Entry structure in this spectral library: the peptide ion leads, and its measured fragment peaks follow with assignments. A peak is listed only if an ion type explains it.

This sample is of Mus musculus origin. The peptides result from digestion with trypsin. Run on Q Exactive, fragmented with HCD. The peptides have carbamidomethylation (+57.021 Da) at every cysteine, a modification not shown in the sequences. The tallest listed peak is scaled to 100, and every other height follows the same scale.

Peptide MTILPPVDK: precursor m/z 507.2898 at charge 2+
72.082 16 imm. V
74.061 2 imm. T
84.082 39 imm. K-NH3
86.097 97 imm. L/I
88.040 3 imm. D
101.108 2 imm. K
104.053 27 imm. M
129.103 36 y1-H2O+
130.087 9 y1-NH3+
147.113 12 y1+
169.134 11 internal-PV-CO
183.149 4 internal-LP-CO
187.145 8 internal-TI-CO
197.129 5 internal-PV
199.181 10 internal-IL-CO
205.101 27 a2+
211.145 3 internal-LP
215.085 23 b2-H2O+
215.140 7 internal-TI
227.176 6 internal-IL
233.096 27 b2+
262.141 3 y2+
278.161 5 y5++
294.182 3 internal-PPV
328.169 31 b3-H2O+
328.223 2 internal-TIL
346.180 9 b3+
409.209 8 internal-PPVD
458.263 8 y4+
498.285 3 prec-H2O++
537.304 7 y5-H2O+
555.315 100 y5+
668.399 25 y6+
781.483 11 y7+
882.531 5 y8+
Conf.: 99%

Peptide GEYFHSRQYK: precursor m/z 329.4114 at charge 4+
101.072 4 imm. Q
102.056 17 imm. E
110.072 35 imm. H
120.081 42 imm. F
129.103 64 y1-H2O+
130.087 35 y1-NH3+
136.076 100 imm. Y
147.113 55 y1+
159.077 27 a2+
187.072 8 b2+
273.481 7 y6+++
322.505 11 y7+++
341.189 18 y5++
376.858 11 y8+++
400.713 13 y6-H2O++
409.718 53 y6++
474.247 5 y7-H2O++
474.744 6 y7-NH3++
483.253 42 y7++
663.358 3 y5-H2O+
664.343 4 y5-NH3+
681.368 17 y5+
Conf.: 98%

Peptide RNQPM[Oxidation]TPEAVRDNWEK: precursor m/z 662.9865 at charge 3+
147.113 15 y1+
159.092 5 imm. W
248.635 2 b4++
258.146 6 y2-H2O+
276.156 6 y2+
322.152 2 b5++
363.671 1 b6-H2O++
372.677 2 b6++
399.211 9 b3+
462.237 1 y3+
509.262 8 y8++
576.278 3 y4+
579.297 2 b5-CH4SO+
613.300 1 y10-H2O++
622.312 8 y10++
641.655 100 prec-CH4SO+++
643.302 5 b5+
656.984 8 prec-H2O+++
657.317 16 prec-NH3+++
706.342 9 b12++
744.350 5 b6+
763.366 9 b13++
847.400 2 y6+
856.404 11 b14++
856.901 14 b14++ 13C
906.922 3 y15-H2O++
912.416 2 b15-NH3++
920.925 21 b15++
1243.608 6 y10+
Conf.: 99%